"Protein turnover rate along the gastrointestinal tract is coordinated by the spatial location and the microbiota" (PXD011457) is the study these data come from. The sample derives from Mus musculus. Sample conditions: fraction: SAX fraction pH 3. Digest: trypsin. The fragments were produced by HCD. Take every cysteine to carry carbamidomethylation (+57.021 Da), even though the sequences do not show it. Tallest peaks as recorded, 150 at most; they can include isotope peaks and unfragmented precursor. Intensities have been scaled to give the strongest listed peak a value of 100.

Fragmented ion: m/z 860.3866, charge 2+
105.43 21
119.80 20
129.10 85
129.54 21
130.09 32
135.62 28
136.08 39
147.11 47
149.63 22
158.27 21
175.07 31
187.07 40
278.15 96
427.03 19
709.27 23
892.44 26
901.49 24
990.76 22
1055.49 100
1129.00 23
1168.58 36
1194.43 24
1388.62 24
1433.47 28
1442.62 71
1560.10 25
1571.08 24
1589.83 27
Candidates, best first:
1. DSEGYIYARGSQDMK [0.90]
Modified residues: none | Precursor error: +1.0 ppm | Intensity explained: 60% | Source protein: Aminoacylase-1 (Acy1, Q99JW2) | Residues: 101-115
Fragment assignments: 129.10 y1-H2O, 130.09 y1-NH3, 136.08 Imm-Y, 147.11 y1, 175.07 a2, 187.07 int(EG), 278.15 y2, 892.44 y8, 1055.49 b9, 1168.58 y10, 1442.62 b13